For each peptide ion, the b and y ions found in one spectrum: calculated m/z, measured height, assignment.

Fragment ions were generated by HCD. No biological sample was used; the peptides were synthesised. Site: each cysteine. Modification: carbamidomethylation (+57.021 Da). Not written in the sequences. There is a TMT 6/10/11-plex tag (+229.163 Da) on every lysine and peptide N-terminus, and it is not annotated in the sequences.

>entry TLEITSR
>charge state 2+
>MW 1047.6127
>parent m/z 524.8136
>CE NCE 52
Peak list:
175.12 [0.850] <y1>; 262.15 [0.190] <y2>;
331.22 [0.650] <b1>; 363.20 [0.110] <y3>;
444.30 [0.630] <b2>; 476.28 [0.210] <y4>;
573.34 [1.000] <b3>; 605.33 [0.060] <y5>;
686.43 [0.070] <b4>; 718.41 [0.040] <y6>

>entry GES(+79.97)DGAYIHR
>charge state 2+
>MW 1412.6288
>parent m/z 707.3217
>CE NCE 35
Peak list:
175.12 [1.000] <y1>; 287.19 [0.080] <b1>;
312.18 [0.170] <y2>; 416.23 [0.160] <b2>;
425.26 [0.070] <y3>; 588.33 [0.080] <y4>;
716.38 [0.830] <y6>; 826.32 [0.100] <b6>;
831.41 [0.160] <y7>; 989.38 [0.110] <b7>

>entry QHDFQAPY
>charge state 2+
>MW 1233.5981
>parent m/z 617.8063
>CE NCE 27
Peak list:
279.13 [1.000] <y2>; 350.17 [0.140] <y3>;
358.23 [0.010] <b1>; 379.20 [0.040] <b4^2>;
443.22 [0.380] <b5^2>; 478.23 [0.020] <y4>;
478.74 [0.430] <b6^2>; 495.29 [0.020] <b2>;
527.27 [0.040] <b7^2>; 610.31 [0.060] <b3>;
757.38 [0.060] <b4>; 885.44 [0.190] <b5>;
956.48 [0.560] <b6>

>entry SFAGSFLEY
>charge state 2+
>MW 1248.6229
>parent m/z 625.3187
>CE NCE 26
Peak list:
182.08 [0.110] <y1>; 311.12 [0.040] <y2>;
424.21 [0.020] <y3>; 464.27 [0.020] <b2>;
535.31 [0.030] <b3>; 592.33 [0.030] <b4>;
679.36 [0.250] <b5>; 826.43 [1.000] <b6>;
939.51 [0.500] <b7>; 1068.56 [0.220] <b8>

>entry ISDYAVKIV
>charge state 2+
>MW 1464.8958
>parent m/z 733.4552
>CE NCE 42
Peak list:
231.17 [0.150] <y2>; 343.25 [0.500] <b1>;
430.29 [0.170] <b2>; 545.31 [1.000] <b3>;
588.43 [0.380] <y3>; 618.37 [0.330] <b7^2>;
674.92 [0.050] <b8^2>; 687.50 [0.160] <y4>;
708.38 [0.320] <b4>; 758.53 [0.100] <y5>;
779.41 [0.510] <b5>; 878.48 [0.250] <b6>;
921.60 [0.130] <y6>; 1036.62 [0.030] <y7>;
1123.66 [0.100] <y8>

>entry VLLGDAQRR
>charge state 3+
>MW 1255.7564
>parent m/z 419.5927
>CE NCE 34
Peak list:
175.12 [0.130] <y1>; 230.14 [0.020] <y3^2>;
265.66 [1.000] <y4^2>; 323.17 [0.030] <y5^2>;
329.24 [0.170] <b1>; 351.69 [0.020] <y6^2>;
408.23 [0.030] <y7^2>; 442.32 [0.330] <b2>;
459.28 [0.010] <y3>; 464.77 [0.080] <y8^2>;
530.32 [0.020] <y4>; 541.83 [0.050] <b8^2>;
555.41 [0.050] <b3>; 612.43 [0.040] <b4>;
702.36 [0.010] <y6>; 727.46 [0.190] <b5>